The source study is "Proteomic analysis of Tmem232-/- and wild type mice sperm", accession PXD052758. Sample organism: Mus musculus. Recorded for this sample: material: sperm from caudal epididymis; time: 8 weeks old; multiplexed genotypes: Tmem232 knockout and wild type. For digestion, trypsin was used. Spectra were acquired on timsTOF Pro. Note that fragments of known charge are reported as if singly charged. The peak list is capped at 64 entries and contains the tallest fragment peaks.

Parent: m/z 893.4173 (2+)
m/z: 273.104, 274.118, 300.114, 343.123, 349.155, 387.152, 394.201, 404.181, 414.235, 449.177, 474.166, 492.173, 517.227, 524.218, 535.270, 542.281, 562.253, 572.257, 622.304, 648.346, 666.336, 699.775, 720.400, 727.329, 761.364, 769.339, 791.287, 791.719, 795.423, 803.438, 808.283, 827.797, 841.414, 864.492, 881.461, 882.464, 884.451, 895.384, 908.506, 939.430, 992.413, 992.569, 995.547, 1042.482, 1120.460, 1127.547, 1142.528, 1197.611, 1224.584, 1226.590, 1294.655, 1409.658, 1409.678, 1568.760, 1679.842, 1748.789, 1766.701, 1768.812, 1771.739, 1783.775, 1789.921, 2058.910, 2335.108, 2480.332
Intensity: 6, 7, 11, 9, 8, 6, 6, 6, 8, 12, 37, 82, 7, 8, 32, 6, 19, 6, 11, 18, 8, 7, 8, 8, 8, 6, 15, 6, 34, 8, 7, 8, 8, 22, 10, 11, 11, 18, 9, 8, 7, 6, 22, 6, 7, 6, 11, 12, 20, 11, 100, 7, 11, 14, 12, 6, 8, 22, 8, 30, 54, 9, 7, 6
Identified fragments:
535.270	y5
648.346	y6
795.423	y7
908.506	y8
995.547	y9
1197.611	y11
1294.655	y12
1409.678	y13
492.173	b5
791.287	b8
474.166	b5-H2O
1120.460	b11-H2O
387.152	internal-PN[Deamidated]SS
Best match: MSASDPN[Deamidated]SSIFLTDTAK 95%
Modified residues: deamidation on N7 | Formula: C75H120N18O30S | Monoisotopic mass: 1784.8138 Da | Mass error: +3.5 ppm | Explained intensity: 42% | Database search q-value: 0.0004 | Protein: Tryptophan--tRNA ligase, cytoplasmic (Wars1, P32921) | Protein positions: 354-370 | Taxon: Mus musculus | Observed mass: 1784.820 Da